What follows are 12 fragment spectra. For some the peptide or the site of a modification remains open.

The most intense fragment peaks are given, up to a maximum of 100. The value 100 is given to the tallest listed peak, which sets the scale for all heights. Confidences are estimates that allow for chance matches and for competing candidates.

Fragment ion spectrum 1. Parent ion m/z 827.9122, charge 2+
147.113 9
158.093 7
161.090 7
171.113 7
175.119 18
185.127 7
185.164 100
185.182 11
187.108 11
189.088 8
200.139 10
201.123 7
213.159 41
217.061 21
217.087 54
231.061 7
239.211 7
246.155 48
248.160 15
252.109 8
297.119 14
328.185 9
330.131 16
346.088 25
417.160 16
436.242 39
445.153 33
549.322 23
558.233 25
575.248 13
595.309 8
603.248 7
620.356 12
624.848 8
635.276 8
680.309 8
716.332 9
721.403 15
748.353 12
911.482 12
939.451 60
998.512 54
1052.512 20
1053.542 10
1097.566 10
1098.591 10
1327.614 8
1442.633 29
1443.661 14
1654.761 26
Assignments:
y1 +K	147.11
y2 +T	248.16
y4 +ST	436.24
y5 +I	549.32
y6 +A	620.36
y7 +T	721.40
y8 +W(kyn)	911.48
y9 +S	998.51
y10 +V	1097.57
y12 +DD	1327.61
b2 +IV	213.16
b3 +D	328.19
b5 +DD	558.23
a2	185.16
internal VDD	330.13
internal DDD	346.09
internal DDVS	417.16
internal VDDD	445.15
Rank 1: IVDDDVSW(kyn)TAISTTK [good, 90%]

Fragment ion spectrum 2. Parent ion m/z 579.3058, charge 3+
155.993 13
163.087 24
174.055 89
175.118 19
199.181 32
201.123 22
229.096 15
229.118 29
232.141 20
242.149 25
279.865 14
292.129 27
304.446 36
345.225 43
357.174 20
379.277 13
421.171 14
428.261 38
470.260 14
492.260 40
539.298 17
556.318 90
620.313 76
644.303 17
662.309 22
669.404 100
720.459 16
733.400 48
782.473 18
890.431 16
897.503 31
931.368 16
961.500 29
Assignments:
y1 +R	175.12
y2 +G	232.14
y3 +L	345.23
y4 +M(ox)	492.26
y5 +Q	620.31
y6 +L	733.40
y8 +DI	961.50
b2 +W(kyn)T	292.13
b3 +E	421.17
b6 +LGA	662.31
b8 +LD	890.43
y4-CH4SO	428.26
y5-CH4SO	556.32
y6-CH4SO	669.40
b6-H2O	644.30
a1	163.09
internal LGA	242.15
internal GALD	357.17
internal DILQ	470.26
Rank 1: W(kyn)TELGALDILQM(ox)LGR [good, 90%]

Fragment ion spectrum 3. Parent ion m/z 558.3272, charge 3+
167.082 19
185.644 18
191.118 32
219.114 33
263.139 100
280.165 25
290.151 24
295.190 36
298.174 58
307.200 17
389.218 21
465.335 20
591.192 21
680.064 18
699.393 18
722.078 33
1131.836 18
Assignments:
y2 +PF	263.14
b2 +AF	219.11
b3 +A	290.15
b4 +V	389.22
b8-H2O	699.39
a2	191.12
internal IPS-H2O	280.17
internal IPS	298.17
Rank 1: AFAVVASALGIPSLLPF [fair, 80%]

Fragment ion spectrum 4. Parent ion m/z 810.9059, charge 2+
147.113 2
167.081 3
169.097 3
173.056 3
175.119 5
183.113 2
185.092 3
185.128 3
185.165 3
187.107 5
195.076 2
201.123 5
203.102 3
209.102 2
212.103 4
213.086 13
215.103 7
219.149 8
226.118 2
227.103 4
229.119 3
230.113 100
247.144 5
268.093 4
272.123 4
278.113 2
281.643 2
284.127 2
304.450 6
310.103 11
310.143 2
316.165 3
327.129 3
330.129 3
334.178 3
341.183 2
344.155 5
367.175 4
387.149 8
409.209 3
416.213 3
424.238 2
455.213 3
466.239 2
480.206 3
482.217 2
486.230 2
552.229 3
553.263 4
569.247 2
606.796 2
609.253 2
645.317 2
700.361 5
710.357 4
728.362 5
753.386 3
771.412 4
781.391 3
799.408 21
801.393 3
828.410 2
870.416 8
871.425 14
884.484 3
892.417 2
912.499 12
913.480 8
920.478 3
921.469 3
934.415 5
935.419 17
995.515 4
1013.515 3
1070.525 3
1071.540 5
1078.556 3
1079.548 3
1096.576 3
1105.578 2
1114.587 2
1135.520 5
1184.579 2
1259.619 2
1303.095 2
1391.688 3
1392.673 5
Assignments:
y2 +PN	230.11
y3 +N	344.16
b2 +VF	247.14
b3 +S	334.18
b8	799.41
b9 +I	912.50
b11 +TT	1114.59
b13 +YN	1391.69
y2-H2O	212.10
y2-NH3	213.09
y3-NH3	327.13
b3-H2O	316.17
b7-H2O	710.36
b8-H2O	781.39
b11-H2O	1096.58
a2	219.15
a8	771.41
internal SV-H2O	169.10
internal TT-H2O	185.09
internal AI	185.13
internal SV	187.11
internal TT	203.10
internal HA	209.10
internal YN	278.11
internal TTYN	480.21
Rank 1: VFSVGTHAITTYNPN [firm, 99%]

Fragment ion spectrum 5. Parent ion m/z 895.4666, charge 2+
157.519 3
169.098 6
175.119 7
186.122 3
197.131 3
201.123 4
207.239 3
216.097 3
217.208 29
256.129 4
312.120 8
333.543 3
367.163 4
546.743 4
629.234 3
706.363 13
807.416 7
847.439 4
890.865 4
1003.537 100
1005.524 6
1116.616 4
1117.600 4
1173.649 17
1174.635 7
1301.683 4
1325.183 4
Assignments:
y1 +R	175.12
y5	706.36
y6 +T	807.42
y8 +PV	1003.54
y9 +L	1116.62
y10 +G	1173.65
y11 +Q	1301.68
b3-H2O	256.13
internal PV	197.13
internal VT	201.12
internal TN	216.10
Rank 1: SSVTNQGLPVTPTFWR [good, 90%]

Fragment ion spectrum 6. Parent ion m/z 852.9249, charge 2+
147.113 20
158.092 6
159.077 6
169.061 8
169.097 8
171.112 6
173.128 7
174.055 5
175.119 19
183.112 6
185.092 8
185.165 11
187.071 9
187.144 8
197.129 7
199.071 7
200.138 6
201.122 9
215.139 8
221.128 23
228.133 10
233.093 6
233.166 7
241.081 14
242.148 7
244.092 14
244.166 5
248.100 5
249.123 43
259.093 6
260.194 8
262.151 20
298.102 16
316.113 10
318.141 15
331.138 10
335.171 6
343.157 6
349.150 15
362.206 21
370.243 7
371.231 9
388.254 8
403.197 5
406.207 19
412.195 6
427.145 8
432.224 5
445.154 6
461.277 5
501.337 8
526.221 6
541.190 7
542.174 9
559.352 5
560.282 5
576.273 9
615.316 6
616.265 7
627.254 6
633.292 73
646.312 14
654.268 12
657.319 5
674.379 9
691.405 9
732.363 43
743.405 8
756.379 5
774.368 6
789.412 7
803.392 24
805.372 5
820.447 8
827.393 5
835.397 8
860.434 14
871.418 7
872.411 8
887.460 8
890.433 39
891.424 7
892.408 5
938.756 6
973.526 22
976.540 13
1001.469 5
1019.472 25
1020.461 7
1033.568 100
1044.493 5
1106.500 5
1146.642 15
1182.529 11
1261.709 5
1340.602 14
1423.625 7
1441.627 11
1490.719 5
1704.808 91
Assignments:
y1 +K	147.11
y2 +I	260.19
y3 +Q	388.25
y4 +L	501.34
y5 +W(kyn)	691.41
y6 +E	820.45
y8 +GV	976.54
y9 +G	1033.57
y10 +I	1146.64
b2 +EG	187.07
b3 +E	316.11
b4 +E	445.15
y3-H2O	370.24
y3-NH3	371.23
y5-NH3	674.38
b2-H2O	169.06
b3-H2O	298.10
b4-H2O	427.15
b5-H2O	541.19
b5-NH3	542.17
b6-H2O	654.27
a2	159.08
internal IGG	228.13
internal GGVE	343.16
internal W(kyn)LQ	432.22
Rank 1: EGEENIGGVEW(kyn)LQIK [good, 90%]

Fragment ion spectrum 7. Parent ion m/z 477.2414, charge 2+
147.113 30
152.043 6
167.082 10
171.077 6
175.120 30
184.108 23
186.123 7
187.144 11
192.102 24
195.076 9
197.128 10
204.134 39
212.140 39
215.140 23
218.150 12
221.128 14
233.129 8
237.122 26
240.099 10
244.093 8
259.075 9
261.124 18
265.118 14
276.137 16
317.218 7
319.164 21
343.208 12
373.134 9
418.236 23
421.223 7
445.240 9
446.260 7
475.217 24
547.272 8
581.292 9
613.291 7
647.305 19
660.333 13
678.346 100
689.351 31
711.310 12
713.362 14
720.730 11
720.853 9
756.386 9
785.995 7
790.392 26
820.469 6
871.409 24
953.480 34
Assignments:
y1 +K	147.11
y2 +G	204.13
y3 +D	319.16
y4 +V	418.24
y5 +Y	581.29
y6 +P	678.35
b2 +M(ox)K	276.14
y2-H2O	186.12
y6-H2O	660.33
b2-CH4SO	212.14
precursor-CH4SO++	445.24
precursor	953.48
internal PYVD	475.22
Rank 1: M(ox)KPYVDGK [firm, 99%]

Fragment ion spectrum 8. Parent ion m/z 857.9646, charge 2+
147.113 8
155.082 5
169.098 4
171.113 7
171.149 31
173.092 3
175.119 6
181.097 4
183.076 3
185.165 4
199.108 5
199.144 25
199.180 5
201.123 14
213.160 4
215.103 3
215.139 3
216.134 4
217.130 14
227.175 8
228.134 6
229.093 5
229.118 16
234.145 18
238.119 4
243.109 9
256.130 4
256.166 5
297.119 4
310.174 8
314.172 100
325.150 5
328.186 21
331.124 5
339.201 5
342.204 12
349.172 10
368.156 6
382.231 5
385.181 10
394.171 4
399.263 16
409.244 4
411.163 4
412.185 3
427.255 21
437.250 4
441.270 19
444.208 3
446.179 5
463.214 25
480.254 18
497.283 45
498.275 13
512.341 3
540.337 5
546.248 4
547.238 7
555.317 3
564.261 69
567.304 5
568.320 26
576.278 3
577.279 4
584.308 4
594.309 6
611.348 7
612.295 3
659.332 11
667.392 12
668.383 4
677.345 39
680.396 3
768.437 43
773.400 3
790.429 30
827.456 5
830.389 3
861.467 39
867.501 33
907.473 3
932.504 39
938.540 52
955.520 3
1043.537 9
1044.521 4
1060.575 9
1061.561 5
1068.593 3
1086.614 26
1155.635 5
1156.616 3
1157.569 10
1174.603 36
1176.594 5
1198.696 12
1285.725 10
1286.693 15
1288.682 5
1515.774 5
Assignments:
y1 +K	147.11
y2 +S	234.15
y3 +D	349.17
y4 +N	463.21
y5 +T	564.26
y6 +I	677.35
y7 +L	790.43
y8 +A	861.47
y9 +A	932.50
y12 +LN(deam)Q	1288.68
b2 +VV	199.14
b3 +D	314.17
b4 +L	427.26
b5 +L	540.34
y2-H2O	216.13
y5-H2O	546.25
y5-NH3	547.24
y6-H2O	659.33
y7-NH3	773.40
y10-NH3	1043.54
y11-H2O	1157.57
b4-H2O	409.24
a2	171.15
a4	399.26
a5	512.34
internal LL-CO	199.18
internal DL-CO	201.12
internal VD	215.10
internal IT	215.14
internal LL	227.18
internal DL	229.12
internal AAL	256.17
internal VDL	328.19
internal TND	331.12
internal DLL	342.20
internal VDLL	441.27
internal ITND	444.21
Rank 1: VVDLLN(deam)QAALITNDSK [tentative, 40%] or VVDLLNQ(deam)AALITNDSK [speculative, 30%]
The fragments leave the site open.

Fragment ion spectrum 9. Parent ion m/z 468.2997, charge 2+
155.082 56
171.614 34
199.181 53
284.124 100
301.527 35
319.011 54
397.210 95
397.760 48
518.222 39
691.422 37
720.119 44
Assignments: none
Rank 1: not identified

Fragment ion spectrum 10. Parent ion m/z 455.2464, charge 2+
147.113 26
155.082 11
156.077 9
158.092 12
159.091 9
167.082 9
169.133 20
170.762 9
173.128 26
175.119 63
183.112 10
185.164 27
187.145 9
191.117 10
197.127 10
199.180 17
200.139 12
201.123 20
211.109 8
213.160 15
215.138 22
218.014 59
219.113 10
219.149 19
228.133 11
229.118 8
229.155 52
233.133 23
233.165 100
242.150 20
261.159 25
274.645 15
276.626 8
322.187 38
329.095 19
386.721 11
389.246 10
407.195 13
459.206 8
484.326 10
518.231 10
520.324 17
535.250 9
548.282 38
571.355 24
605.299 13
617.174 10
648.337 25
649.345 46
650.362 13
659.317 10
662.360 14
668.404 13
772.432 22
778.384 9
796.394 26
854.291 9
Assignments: none
Rank 1: unknown

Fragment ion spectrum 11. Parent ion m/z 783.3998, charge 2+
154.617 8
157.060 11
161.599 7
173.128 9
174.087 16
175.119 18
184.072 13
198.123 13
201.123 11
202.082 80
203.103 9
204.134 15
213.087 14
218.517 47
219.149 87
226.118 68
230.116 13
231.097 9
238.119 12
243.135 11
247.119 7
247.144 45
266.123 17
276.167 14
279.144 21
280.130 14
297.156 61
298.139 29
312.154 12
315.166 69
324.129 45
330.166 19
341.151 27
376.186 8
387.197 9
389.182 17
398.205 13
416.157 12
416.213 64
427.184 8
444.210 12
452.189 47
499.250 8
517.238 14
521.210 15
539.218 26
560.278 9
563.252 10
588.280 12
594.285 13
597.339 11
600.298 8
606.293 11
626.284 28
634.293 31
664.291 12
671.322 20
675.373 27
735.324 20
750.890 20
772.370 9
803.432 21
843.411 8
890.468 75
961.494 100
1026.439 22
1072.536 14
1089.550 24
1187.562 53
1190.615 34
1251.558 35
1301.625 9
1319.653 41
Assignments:
y1 +R	175.12
y2 +T	276.17
y6	675.37
y7 +Q	803.43
y8 +S	890.47
y9 +A	961.49
y10 +Q	1089.55
y11 +T	1190.62
y12 +E	1319.65
b2 +FV	247.14
b3 +E	376.19
y3-NH3	387.20
y10-NH3	1072.54
y12-H2O	1301.63
a2	219.15
internal VET-H2O	312.15
internal VET	330.17
Rank 1: FVETQASQGTLQTR [firm, 99%]

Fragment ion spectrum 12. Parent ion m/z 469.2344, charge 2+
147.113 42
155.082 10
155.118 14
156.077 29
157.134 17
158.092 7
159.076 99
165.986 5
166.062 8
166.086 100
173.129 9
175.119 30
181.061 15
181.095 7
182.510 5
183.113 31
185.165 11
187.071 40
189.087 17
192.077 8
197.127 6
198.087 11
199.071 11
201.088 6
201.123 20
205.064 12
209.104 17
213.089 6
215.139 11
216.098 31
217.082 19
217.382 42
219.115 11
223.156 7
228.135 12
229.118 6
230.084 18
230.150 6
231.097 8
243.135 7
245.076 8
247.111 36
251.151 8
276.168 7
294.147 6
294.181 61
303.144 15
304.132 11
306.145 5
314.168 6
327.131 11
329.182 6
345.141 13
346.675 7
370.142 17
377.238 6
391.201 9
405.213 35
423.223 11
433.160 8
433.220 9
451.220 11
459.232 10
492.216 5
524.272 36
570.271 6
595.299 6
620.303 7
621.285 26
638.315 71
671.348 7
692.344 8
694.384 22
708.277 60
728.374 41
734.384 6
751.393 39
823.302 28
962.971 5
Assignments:
y1 +K	147.11
y2 +F	294.18
y3 +E	423.22
y4 +T	524.27
y5 +N	638.32
y6 +I	751.39
b2 +DA	187.07
y2-H2O	276.17
y3-H2O	405.21
y5-H2O	620.30
y5-NH3	621.29
a2	159.08
internal NTE-H2O	327.13
internal INT	329.18
internal NTE	345.14
Rank 1: DAINTEFK [firm, 99%]

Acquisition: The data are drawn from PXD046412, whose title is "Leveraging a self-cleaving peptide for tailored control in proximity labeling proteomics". Sampled organism(s): Homo sapiens. Proteins were digested with trypsin. Data were collected on Q Exactive HF. Note that fragments of known charge are reported as if singly charged.